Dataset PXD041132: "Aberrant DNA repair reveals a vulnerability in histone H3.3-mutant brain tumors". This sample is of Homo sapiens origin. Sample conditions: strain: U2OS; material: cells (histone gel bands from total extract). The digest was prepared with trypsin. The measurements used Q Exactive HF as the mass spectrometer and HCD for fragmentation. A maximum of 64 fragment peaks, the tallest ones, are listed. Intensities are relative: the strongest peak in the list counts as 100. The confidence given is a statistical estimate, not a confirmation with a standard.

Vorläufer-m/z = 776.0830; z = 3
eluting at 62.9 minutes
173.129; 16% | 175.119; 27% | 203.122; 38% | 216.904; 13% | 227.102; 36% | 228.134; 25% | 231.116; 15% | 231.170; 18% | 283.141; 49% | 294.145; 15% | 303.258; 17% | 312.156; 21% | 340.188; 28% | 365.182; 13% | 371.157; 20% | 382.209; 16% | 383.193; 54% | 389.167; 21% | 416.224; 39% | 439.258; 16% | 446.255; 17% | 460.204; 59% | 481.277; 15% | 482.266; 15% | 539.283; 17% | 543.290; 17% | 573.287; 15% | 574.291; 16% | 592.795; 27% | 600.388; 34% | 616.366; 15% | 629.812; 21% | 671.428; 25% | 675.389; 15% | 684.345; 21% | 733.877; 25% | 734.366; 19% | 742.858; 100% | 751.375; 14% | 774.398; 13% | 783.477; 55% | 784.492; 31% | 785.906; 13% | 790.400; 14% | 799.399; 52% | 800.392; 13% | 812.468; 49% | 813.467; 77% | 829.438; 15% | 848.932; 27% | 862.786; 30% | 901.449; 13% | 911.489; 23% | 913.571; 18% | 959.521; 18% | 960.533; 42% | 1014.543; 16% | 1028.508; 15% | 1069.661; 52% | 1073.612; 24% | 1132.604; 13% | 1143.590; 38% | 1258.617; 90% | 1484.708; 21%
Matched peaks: 231.170 [y2 +VL] | 231.116 [b2 +MV] | 901.449 [b7] | 1014.543 [b8 +I] | 1143.590 [b9 +E] | 1258.617 [b10 +D] | 629.812 [b10(2+)] | 1484.708 [b12 +PE] | 742.858 [b12(2+)] | 799.399 [b13(2+) +I] | 848.932 [b14(2+) +V] | 790.400 [b13-18(2+)] | 203.122 [a2] | 340.188 [int(PEI)] | 439.258 [int(PEIV)] | 543.290 [int(SK(+56.03)RD)]
Call: MVQSK(+56.03)RDIEDPEIVVQATVL (35%)
Precursor neutral mass: 2325.227 Da